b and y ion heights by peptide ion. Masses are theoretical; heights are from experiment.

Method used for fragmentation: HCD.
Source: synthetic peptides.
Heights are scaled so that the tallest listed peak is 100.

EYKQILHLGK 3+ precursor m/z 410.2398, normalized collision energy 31
147.113 36 y1
204.134 55 y2
227.642 43 y4++
284.184 10 y5++
317.218 86 y3
340.726 13 y6++
404.756 13 y7++
454.277 100 y4
468.803 29 y8++
541.803 23 b9++
549.267 10 b4
550.335 6 y9++
567.361 34 y5
662.351 6 b5
680.445 17 y6
808.504 12 y7

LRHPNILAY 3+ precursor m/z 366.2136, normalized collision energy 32
182.081 35 y1
204.129 2 b3++
252.656 1 b4++
253.118 4 y2
270.192 11 b2
309.677 100 b5++
366.219 24 b6++
407.251 34 b3
422.761 1 b7++
504.304 2 b4
618.347 37 b5
731.431 13 b6

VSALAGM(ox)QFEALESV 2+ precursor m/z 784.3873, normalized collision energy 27
118.086 26 y1
187.108 14 b2
205.118 100 y2
258.145 14 b3
334.161 21 y3
371.229 17 b4
442.266 18 b5
447.245 9 y4
499.287 3 b6
518.282 6 y5
646.323 10 b7
647.325 6 y6
774.381 17 b8
794.393 4 y7
921.450 16 b9
1050.492 26 b10
1121.530 85 b11
1197.546 3 y11
1234.614 20 b12
1363.656 12 b13